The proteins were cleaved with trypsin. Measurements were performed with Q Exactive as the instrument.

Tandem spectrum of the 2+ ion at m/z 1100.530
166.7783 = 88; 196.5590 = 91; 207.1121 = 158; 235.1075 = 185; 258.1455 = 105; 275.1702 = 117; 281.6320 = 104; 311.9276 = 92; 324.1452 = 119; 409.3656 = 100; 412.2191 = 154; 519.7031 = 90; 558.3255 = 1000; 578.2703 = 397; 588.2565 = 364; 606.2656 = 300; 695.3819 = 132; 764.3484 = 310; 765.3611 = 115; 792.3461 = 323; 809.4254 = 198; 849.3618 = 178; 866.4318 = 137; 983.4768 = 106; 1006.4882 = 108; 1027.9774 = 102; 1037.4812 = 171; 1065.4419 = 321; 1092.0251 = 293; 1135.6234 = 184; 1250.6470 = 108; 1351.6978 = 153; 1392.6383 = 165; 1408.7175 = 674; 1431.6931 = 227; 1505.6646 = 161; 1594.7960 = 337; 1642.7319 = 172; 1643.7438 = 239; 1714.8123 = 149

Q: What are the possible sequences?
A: AYFSHWGTDLNVNHPSVQK
Confidence: 99%
Other candidates: none

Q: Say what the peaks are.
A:
a2: 207.1121
b2: 235.1075
y2-17: 258.1455
y2: 275.1702
HW internal: 324.1452
PSVQ internal: 412.2191
y5: 558.3255
a5: 578.2703
b5-18: 588.2565
b5: 606.2656
y6: 695.3819
a6: 764.3484
b6: 792.3461
y7: 809.4254
b7: 849.3618
y15^2+: 866.4318
y17^2+: 983.4768
b9: 1065.4419
parent-17^2+: 1092.0251
y10: 1135.6234
y11: 1250.6470
y12: 1351.6978
y13: 1408.7175
y14: 1594.7960
b14: 1642.7319
b14 M+1: 1643.7438

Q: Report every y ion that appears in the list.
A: y2, y5, y6, y7, y10, y11, y12, y13, y14, y15 and y17.